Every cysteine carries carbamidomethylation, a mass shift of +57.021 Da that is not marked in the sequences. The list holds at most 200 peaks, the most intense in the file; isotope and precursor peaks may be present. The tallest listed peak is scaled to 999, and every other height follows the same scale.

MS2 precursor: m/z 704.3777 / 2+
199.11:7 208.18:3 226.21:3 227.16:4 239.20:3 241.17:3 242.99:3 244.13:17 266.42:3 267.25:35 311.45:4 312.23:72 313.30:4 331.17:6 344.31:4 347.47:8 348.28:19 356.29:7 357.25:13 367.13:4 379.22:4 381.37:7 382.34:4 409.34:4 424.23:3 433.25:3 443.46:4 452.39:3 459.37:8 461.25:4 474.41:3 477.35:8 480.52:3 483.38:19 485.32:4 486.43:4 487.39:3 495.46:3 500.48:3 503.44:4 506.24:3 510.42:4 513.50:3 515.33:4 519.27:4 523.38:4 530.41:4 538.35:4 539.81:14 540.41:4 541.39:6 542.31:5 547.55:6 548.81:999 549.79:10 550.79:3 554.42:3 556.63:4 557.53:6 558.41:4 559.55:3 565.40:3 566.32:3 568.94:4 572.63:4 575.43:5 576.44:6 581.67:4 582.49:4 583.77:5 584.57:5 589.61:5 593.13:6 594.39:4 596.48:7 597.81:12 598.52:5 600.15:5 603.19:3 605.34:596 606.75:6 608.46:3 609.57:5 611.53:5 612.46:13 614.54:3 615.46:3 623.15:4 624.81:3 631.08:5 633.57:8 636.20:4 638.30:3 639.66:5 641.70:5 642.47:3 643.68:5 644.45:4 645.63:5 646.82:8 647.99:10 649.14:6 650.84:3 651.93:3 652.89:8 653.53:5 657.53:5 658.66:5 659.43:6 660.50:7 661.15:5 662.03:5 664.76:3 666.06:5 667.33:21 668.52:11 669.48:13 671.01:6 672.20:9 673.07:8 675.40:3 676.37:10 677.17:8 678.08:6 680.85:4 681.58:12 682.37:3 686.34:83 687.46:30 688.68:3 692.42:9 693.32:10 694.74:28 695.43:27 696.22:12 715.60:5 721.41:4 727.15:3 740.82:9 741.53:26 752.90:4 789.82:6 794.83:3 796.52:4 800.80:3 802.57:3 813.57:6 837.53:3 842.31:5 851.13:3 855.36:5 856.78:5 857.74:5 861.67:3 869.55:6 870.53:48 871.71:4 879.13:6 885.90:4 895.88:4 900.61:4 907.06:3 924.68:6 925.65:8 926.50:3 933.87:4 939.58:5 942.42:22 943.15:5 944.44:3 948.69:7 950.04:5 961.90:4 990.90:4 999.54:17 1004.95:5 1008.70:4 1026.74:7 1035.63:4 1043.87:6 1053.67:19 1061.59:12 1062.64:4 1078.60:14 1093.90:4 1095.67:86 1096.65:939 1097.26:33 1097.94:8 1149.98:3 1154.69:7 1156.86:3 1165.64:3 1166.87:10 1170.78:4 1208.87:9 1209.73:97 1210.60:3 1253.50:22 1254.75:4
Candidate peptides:
* VVIPEEEETQVK[+8.0142] | high
Explained intensity: 68%; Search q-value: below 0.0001; Taxon: Staphylococcus aureus; Observed mass: 1406.741 Da; Order not fixed by the main ion series: P4-E5, E7-K12
Assigned peaks:
b3	312.23
y9^2+	548.81
y10^2+	605.34
b6	667.33
b6 13C	668.52
p-H2O^2+	695.43
y6	741.53
y7	870.53
y7 13C	871.71
y9	1096.65
y10	1209.73
y10 13C	1210.60

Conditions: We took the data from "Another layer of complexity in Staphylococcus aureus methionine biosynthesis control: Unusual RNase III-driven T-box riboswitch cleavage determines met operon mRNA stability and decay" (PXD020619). Organism of origin: Staphylococcus aureus subsp. aureus str. Newman. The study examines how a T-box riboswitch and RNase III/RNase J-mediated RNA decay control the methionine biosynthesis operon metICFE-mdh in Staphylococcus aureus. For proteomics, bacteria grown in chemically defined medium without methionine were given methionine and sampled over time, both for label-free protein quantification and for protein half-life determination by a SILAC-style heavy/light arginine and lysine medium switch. Proteins were subjected to digestion with trypsin. Ion dissociation was performed by CID. Fragment masses are of low resolution, good to about 0.5 m/z.